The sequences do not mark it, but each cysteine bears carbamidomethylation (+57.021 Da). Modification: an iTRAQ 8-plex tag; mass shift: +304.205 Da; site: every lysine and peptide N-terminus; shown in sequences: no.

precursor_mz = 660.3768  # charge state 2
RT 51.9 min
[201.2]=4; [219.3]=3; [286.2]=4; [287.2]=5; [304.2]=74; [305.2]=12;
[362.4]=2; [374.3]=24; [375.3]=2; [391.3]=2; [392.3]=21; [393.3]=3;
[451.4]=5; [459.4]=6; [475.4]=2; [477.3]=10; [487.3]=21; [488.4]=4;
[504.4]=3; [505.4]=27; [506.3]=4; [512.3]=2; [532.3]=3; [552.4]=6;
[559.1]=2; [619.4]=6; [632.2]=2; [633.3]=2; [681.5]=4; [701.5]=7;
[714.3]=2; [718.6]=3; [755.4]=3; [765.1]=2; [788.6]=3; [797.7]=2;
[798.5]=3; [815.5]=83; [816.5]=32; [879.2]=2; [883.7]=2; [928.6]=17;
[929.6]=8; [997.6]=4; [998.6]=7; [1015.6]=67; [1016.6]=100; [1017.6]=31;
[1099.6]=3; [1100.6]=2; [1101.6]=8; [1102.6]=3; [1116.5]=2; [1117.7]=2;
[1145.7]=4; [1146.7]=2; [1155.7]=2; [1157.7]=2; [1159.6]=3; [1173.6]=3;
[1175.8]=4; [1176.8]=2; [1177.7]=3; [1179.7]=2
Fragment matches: y2 (304.2), y4 (532.3), y5 (619.4), y6 (718.6), y7 (815.5), y8 (928.6), b1 (392.3), b2 (505.4), b4 (701.5), b5 (788.6), b7 (1016.6), b8 (1145.7), y2-H2O (286.2), y2-NH3 (287.2), y7-NH3 (798.5), b2-H2O (487.3), b6-H2O (883.7), b7-H2O (998.6), a2 (477.3), a8 (1117.7), b1 iso1 (393.3), b2 iso1 (506.3), y7 iso1 (816.5), y8 iso1 (929.6), b7 iso1 (1017.6), b8 iso1 (1146.7)
Top candidate: SIPVSLDER
How sure: 99%
Mods: only the fixed ones | Molecular formula: C50[13C]7H98N15[15N]O19 | Monoisotopic mass: 1318.7399 Da | Matched intensity: 70% | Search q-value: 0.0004 | Protein match: DmX-like protein 1 (Dmxl1, A0A8I5ZU67) | Protein positions: 891-899 | Measured neutral mass: 1318.739 Da | Residues whose order the peaks leave open: L6-D7

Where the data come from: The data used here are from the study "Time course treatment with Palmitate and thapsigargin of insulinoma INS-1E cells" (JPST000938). Organism(s): Rattus rattus. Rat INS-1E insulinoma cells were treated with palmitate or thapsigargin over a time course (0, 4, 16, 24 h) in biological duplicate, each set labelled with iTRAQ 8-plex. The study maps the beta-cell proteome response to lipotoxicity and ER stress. Sample conditions: material: INS-1E insulinoma cells; strain: INS-1E. The protease here was trypsin. Instrument: LTQ Orbitrap Velos, CID. Fragments were measured at unit resolution, so match them within 0.5 m/z.